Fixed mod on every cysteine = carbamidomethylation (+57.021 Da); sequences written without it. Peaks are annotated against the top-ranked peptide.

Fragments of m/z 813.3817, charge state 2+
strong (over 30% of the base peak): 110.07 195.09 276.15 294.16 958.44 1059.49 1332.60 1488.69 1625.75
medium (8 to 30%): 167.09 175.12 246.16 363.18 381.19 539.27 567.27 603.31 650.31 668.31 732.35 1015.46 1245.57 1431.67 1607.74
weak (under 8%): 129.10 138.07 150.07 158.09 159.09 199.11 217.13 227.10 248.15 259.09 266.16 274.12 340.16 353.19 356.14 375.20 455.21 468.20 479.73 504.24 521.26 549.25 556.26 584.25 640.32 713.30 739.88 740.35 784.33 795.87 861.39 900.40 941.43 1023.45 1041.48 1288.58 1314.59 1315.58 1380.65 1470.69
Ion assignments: y1 +R = 175.12 | y2 +A = 246.16 | y3 +E = 375.20 | y4 +E = 504.24 | y5 +V = 603.31 | y6 +E = 732.35 | y7 +E = 861.39 | y8 +P = 958.44 | y8^2 = 479.73 | y9 +T = 1059.49 | y10 +W = 1245.57 | y11 +S = 1332.60 | y12 +V = 1431.67 | y13 +G = 1488.69 | b2 +HG = 195.09 | b3 +V = 294.16 | b4 +S = 381.19 | b5 +W = 567.27 | b6 +T = 668.31 | b9 +PEE = 1023.45 | y1-NH3 = 158.09 | y8-NH3 = 941.43 | y9-H2O = 1041.48 | y11-H2O = 1314.59 | y11-NH3 = 1315.58 | y13-H2O = 1470.69 | b3-H2O = 276.15 | b4-H2O = 363.18 | b5-H2O = 549.25 | b6-H2O = 650.31 | a2 = 167.09 | a3 = 266.16 | a4 = 353.19 | a5 = 539.27 | a6 = 640.32 | precursor = 1625.75 | int(TP) = 199.11 | int(PE) = 227.10 | int(EE) = 259.09 | int(SW) = 274.12 | int(PEE) = 356.14 | int(PEEV) = 455.21 | int(PEEVE) = 584.25 | int(PEEVEE) = 713.30 | immonium H = 110.07 | immonium W = 159.09
Match: HGVSWTPEEVEEAR
Estimated confidence: 0.99
Modifications: none | Formula: C70H104N20O25 | Calculated monoisotopic mass: 1624.7481 Da | Precursor mass error: +0.4 ppm | Backbone bonds with an ion: 13 of 13 | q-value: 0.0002

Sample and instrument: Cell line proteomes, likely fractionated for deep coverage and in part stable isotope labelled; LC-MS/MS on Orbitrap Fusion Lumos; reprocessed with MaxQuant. Enzyme used for proteolysis: trypsin. The peptides were measured on Orbitrap Fusion Lumos.